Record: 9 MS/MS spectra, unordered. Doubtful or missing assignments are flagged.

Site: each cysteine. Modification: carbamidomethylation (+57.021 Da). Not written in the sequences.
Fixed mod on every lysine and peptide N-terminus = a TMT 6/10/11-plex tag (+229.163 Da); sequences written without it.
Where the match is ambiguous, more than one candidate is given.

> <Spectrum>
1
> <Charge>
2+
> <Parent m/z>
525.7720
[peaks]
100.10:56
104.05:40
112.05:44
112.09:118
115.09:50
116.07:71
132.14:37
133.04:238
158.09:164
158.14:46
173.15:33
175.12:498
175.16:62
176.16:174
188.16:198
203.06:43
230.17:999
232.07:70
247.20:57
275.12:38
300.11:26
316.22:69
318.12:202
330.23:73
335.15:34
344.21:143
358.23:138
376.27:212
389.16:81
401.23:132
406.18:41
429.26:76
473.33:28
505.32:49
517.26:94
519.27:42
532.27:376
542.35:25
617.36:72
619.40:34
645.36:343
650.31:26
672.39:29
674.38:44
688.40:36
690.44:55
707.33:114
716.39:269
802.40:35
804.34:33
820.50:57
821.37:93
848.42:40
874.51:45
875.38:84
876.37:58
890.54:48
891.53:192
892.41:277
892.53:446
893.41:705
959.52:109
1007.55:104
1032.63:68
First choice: NGMLACR, 0.99
Molecular formula: C39[13C]4H76N13[15N]O12S2 | Matched intensity: 50% | Bond coverage: 6 of 6 | Taxon: Nematostella vectensis
Fragment assignments: 104.05 Imm-M, 112.09 Imm-R-NH3, 133.04 Imm-C(cam), 158.09 y1-NH3, 175.12 y1, 230.17 whole tag, 316.22 a1, 318.12 y2-NH3, 335.15 y2, 344.21 b1, 389.16 y3-NH3, 401.23 b2, 406.18 y3, 517.26 p-NH3²⁺, 519.27 y4, 532.27 b3, 617.36 a4, 645.36 b4, 650.31 y5, 688.40 a5, 707.33 y6, 716.39 b5

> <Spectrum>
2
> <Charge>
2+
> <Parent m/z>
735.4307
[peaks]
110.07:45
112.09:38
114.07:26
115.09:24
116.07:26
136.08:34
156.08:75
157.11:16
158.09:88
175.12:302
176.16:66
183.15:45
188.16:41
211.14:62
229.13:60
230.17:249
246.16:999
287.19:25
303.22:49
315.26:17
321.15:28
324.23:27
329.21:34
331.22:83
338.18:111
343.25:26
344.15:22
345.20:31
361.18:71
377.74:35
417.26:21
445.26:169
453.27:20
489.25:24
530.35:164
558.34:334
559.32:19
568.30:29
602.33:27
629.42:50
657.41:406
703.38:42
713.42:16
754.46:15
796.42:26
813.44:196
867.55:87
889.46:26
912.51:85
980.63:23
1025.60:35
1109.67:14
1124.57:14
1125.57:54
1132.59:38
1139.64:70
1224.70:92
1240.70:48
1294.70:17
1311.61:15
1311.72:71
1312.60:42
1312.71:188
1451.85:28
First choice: TNIVPIIEDAR, 0.99
Molecular formula: C62[13C]4H113N16[15N]O20 | Matched intensity: 75% | Bond coverage: 10 of 10 | Taxon: Nematostella vectensis
Fragment assignments: 112.09 Imm-R-NH3, 157.11 y1-H2O, 158.09 y1-NH3, 175.12 y1, 183.15 int. PI-CO, 211.14 int. PI, 229.13 y2-NH3, 230.17 whole tag, 246.16 y2, 303.22 a1, 324.23 int. PII, 331.22 b1, 344.15 y3-NH3, 361.18 y3, 417.26 a2, 445.26 b2, 453.27 int. PIIE, 530.35 a3, 558.34 b3, 568.30 int. PIIED, 629.42 a4, 657.41 b4, 754.46 b5, 796.42 y7-NH3, 813.44 y7, 867.55 b6, 912.51 y8, 980.63 b7, 1025.60 y9, 1109.67 b8, 1139.64 y10, 1224.70 b9

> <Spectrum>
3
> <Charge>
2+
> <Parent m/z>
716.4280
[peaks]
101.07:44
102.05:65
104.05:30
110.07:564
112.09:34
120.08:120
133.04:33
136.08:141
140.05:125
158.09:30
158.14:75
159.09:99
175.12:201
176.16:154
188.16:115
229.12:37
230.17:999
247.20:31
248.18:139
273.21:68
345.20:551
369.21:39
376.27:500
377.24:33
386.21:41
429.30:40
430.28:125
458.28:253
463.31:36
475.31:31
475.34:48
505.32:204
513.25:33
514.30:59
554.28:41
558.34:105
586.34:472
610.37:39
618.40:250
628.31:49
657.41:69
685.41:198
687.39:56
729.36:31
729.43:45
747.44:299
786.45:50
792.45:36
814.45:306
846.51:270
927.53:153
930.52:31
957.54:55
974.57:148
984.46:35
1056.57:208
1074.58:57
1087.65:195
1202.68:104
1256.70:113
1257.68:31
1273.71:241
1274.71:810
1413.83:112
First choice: DIQVEIEK, 0.70
Fragment assignments: 101.07 Imm-Q, 102.05 Imm-E, 229.12 int. VE, 230.17 whole tag, 345.20 b1, 376.27 y1, 430.28 a2, 458.28 b2, 505.32 y2, 558.34 a3, 586.34 b3, 618.40 y3, 657.41 a4, 685.41 b4, 729.43 y4-H2O, 747.44 y4, 786.45 a5, 814.45 b5, 846.51 y5, 927.53 b6, 957.54 y6-NH3, 974.57 y6, 1056.57 b7, 1087.65 y7

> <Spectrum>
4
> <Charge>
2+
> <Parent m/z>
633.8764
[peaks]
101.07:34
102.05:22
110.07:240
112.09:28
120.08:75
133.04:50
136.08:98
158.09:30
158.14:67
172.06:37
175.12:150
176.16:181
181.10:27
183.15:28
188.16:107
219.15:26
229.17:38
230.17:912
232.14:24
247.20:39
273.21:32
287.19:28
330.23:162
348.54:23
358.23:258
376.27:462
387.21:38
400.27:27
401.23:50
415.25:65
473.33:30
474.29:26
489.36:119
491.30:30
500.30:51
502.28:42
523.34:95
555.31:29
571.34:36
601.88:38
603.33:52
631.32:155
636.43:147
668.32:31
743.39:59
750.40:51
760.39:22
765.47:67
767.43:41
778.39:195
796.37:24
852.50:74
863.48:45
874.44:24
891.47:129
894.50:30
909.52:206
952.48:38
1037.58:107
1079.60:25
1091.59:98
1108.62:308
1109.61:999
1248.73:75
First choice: QGSEFIK, 0.99
Molecular formula: C52[13C]8H97N11[15N]2O16 | Matched intensity: 48% | Bond coverage: 6 of 6 | Taxon: Nematostella vectensis
Fragment assignments: 101.07 Imm-Q, 102.05 Imm-E, 120.08 Imm-F, 230.17 whole tag, 330.23 a1, 358.23 b1, 376.27 y1, 415.25 b2, 474.29 a3, 489.36 y2, 502.28 b3, 603.33 a4, 631.32 b4, 636.43 y3, 750.40 a5, 765.47 y4, 778.39 b5, 852.50 y5, 863.48 a6, 874.44 b6-NH3, 891.47 b6, 909.52 y6

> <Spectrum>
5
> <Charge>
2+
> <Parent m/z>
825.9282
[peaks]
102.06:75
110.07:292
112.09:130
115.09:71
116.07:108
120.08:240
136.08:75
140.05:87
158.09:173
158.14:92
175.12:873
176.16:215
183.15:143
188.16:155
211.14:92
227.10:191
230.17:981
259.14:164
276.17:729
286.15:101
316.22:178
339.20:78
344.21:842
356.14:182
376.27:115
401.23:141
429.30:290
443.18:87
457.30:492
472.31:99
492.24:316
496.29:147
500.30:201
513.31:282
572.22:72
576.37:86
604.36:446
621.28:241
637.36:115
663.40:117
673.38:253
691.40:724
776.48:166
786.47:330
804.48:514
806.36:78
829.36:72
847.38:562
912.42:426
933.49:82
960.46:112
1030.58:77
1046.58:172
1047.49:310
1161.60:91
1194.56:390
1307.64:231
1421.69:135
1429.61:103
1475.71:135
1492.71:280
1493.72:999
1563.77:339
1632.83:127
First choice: NLFSIPEESETR, 0.99
Molecular formula: C69[13C]4H116N17[15N]O25 | Matched intensity: 67% | Bond coverage: 9 of 11 | Taxon: Nematostella vectensis
Fragment assignments: 102.06 Imm-E, 112.09 Imm-R-NH3, 120.08 Imm-F, 158.09 y1-NH3, 175.12 y1, 183.15 int. IP-CO, 211.14 int. IP, 227.10 int. PE, 230.17 whole tag, 259.14 y2-NH3, 276.17 y2, 316.22 a1, 344.21 b1, 356.14 int. PEE, 429.30 a2, 443.18 int. PEES, 457.30 b2, 492.24 y4, 572.22 int. PEESE, 576.37 a3, 604.36 b3, 621.28 y5, 663.40 a4, 673.38 b4-H2O, 691.40 b4, 776.48 a5, 786.47 b5-H2O, 804.48 b5, 847.38 y7, 960.46 y8, 1030.58 b7, 1047.49 y9, 1194.56 y10, 1307.64 y11

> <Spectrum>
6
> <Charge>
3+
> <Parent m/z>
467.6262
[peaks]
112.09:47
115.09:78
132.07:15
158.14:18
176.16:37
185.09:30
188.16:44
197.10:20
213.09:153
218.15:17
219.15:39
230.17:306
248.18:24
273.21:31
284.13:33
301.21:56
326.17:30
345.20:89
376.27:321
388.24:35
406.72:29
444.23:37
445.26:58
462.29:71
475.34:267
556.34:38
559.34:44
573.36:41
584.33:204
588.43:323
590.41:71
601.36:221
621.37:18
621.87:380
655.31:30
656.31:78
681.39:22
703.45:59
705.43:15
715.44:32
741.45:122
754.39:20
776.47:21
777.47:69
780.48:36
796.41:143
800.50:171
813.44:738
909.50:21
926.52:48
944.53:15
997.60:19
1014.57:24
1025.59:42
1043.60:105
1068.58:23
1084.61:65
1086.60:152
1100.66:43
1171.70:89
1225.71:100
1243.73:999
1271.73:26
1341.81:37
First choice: ASGRPDIVK, 0.99
Molecular formula: C56[13C]8H111N15[15N]2O17 | Matched intensity: 52% | Bond coverage: 8 of 8 | Taxon: Nematostella vectensis
Fragment assignments: 112.09 Imm-R-NH3, 185.09 int. PD-CO, 213.09 int. PD, 230.17 whole tag, 273.21 a1, 301.21 b1, 326.17 int. PDI, 376.27 y1, 388.24 b2, 445.26 b3, 475.34 y2, 573.36 a4, 584.33 b4-NH3, 588.43 y3, 601.36 b4, 681.39 b5-NH3, 703.45 y4, 796.41 b6-NH3, 800.50 y5, 813.44 b6, 909.50 b7-NH3, 926.52 b7, 997.60 a8, 1025.59 b8, 1100.66 y8

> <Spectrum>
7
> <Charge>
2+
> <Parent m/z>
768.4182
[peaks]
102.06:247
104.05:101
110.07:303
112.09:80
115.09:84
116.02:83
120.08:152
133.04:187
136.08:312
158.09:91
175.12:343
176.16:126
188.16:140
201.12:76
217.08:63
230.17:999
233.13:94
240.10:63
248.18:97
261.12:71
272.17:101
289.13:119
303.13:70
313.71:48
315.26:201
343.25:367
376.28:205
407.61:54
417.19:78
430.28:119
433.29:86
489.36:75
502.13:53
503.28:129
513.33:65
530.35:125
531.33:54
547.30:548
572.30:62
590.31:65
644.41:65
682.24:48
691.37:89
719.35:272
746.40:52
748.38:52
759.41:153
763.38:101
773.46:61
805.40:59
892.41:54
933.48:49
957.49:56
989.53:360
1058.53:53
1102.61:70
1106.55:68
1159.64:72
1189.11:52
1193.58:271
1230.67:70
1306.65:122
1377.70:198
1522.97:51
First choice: LSTLETDLGAMR, 0.99
Molecular formula: C62[13C]4H115N16[15N]O22S | Matched intensity: 54% | Bond coverage: 10 of 11 | Taxon: Nematostella vectensis
Fragment assignments: 102.06 Imm-E, 104.05 Imm-M, 112.09 Imm-R-NH3, 158.09 y1-NH3, 175.12 y1, 230.17 whole tag, 289.13 y2-NH3, 315.26 a1, 343.25 b1, 417.19 y4-NH3, 430.28 b2, 513.33 b3-H2O, 531.33 b3, 547.30 y5, 644.41 b4, 759.41 p-H2O²⁺, 763.38 y7, 773.46 b5, 892.41 y8, 989.53 b7, 1102.61 b8, 1106.55 y10, 1159.64 b9, 1193.58 y11, 1230.67 b10

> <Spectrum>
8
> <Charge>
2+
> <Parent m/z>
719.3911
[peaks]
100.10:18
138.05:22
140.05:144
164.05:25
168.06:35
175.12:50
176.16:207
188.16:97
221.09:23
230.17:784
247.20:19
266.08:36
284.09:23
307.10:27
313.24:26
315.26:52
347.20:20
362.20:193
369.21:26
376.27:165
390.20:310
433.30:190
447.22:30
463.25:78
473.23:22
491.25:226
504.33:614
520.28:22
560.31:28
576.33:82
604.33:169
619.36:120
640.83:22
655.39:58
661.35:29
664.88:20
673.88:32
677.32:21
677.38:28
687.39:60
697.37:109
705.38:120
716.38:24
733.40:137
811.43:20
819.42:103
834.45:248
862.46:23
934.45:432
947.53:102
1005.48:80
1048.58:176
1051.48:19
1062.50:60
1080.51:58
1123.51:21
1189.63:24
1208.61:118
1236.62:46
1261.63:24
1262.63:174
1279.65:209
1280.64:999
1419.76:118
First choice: CTLTNDAGK, 0.99
Molecular formula: C54[13C]8H106N14[15N]2O20S | Matched intensity: 59% | Bond coverage: 8 of 8 | Taxon: Nematostella vectensis
Fragment assignments: 230.17 whole tag, 362.20 a1, 376.27 y1, 390.20 b1, 433.30 y2, 463.25 a2, 473.23 b2-H2O, 491.25 b2, 504.33 y3, 576.33 a3, 604.33 b3, 619.36 y4, 677.38 a4, 705.38 b4, 716.38 y5-NH3, 733.40 y5, 819.42 b5, 834.45 y6, 934.45 b6, 947.53 y7, 1005.48 b7, 1048.58 y8, 1062.50 b8

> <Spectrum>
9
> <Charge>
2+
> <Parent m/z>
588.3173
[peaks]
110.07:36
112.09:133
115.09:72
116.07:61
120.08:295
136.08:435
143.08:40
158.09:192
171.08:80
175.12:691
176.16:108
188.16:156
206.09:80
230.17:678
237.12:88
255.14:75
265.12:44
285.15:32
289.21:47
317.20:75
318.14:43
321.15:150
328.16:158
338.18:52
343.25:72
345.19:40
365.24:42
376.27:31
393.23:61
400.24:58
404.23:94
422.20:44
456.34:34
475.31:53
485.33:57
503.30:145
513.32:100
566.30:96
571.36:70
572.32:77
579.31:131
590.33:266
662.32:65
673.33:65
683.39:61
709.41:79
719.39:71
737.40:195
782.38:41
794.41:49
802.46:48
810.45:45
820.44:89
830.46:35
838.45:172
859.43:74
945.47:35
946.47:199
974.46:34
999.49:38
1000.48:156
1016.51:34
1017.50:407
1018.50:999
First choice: SSVSFTYR, 0.99
Molecular formula: C50[13C]4H83N12[15N]O16 | Matched intensity: 56% | Bond coverage: 7 of 7 | Taxon: Nematostella vectensis
Fragment assignments: 112.09 Imm-R-NH3, 120.08 Imm-F, 136.08 Imm-Y, 158.09 y1-NH3, 175.12 y1, 230.17 whole tag, 237.12 int. TY-CO, 265.12 int. TY, 289.21 a1, 317.20 b1, 321.15 y2-NH3, 328.16 y5-H2O²⁺, 338.18 y2, 404.23 b2, 422.20 y3-NH3, 475.31 a3, 503.30 b3, 572.32 b4-H2O, 579.31 p-H2O²⁺, 590.33 b4, 673.33 y5, 709.41 a5, 719.39 b5-H2O, 737.40 b5, 810.45 a6, 820.44 b6-H2O, 838.45 b6, 859.43 y7

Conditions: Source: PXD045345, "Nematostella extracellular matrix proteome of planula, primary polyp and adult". In terms of species, the sample is from Nematostella vectensis. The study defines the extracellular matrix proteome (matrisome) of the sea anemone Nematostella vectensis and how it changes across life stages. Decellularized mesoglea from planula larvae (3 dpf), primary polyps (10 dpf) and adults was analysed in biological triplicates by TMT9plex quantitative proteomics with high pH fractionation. enzyme=trypsin. Tandem mass spectra were obtained on Q Exactive.